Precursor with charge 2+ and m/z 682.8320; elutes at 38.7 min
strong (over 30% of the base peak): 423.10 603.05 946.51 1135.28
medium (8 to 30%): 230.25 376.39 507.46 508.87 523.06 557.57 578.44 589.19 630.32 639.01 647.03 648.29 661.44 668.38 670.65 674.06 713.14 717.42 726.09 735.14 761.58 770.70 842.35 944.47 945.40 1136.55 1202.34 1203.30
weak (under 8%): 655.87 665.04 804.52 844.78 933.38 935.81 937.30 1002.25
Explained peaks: y_2+ +PN at 230.25, y_6+ at 648.29, y_7+ +I at 761.58, b_4+ at 717.42, b_5+ +S at 804.52, b_6+ +E at 933.38, b_8+ +DS at 1135.28, y_6-H2O+ at 630.32, precursor-H2O++ at 674.06
Likeliest peptide: (tmt)-C(cam)TLISEDSPN
Assignment confidence: very strong, 99%
Molecular formula: C53[13C]4H94N13[15N]O22S
Matched intensity: 22%
Bonds covered: 5 of 9
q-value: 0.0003
Species: Homo sapiens
Order not shown by the fragments: C1-L3, D7-S8, P9-N10

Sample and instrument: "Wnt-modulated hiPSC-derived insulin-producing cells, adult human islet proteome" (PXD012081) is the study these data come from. Taxonomy: Homo sapiens. The peptides come from proteins digested with trypsin. MS2 spectra: CID, acquired on Orbitrap Fusion. Low-resolution MS/MS; allow 0.5 m/z on fragment masses.